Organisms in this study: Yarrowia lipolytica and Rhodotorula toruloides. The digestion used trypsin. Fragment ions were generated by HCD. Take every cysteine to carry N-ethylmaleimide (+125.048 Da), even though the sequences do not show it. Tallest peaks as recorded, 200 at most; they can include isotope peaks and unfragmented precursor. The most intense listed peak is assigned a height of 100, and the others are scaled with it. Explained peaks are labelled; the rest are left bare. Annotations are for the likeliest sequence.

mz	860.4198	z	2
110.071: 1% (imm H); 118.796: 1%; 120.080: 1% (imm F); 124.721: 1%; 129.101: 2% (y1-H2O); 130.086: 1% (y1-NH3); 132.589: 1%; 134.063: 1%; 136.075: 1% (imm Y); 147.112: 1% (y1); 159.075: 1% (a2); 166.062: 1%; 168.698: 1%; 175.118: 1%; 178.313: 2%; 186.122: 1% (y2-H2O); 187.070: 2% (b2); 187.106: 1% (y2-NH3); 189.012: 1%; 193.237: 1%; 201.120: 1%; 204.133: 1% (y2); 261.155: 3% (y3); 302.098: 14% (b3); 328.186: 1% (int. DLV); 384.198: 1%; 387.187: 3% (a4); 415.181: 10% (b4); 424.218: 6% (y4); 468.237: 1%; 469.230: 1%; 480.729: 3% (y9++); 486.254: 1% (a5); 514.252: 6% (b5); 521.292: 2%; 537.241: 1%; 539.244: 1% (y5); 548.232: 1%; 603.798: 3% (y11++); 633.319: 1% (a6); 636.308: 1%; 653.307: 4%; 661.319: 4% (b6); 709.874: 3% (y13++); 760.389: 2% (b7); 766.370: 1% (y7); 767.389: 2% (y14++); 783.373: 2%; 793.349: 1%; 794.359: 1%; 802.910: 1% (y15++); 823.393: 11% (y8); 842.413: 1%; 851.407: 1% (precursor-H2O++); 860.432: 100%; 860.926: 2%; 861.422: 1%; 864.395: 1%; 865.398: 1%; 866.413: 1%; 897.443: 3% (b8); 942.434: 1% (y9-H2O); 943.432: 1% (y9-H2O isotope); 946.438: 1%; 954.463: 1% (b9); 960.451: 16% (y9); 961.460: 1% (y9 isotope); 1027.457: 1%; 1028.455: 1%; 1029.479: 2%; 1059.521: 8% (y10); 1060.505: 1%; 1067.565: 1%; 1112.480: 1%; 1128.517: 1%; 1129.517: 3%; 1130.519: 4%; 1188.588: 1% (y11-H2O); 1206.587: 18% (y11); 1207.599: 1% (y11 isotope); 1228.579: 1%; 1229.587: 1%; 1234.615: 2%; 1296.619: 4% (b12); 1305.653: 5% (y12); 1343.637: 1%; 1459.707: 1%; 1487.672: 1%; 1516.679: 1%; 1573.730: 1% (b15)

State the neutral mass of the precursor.
Take the m/z, subtract 1.00728, multiply what remains by 2, and you get 1718.825 Da.

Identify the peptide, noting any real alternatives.
DADLVFVHGINDYGGK
Match confidence: 0.99

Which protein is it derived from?
Alpha/beta hydrolase fold protein (Rt10032_c05g2379, A0A511KDI5, Rhodotorula toruloides), residues 109 to 124; number of other genes with the same peptide: 2.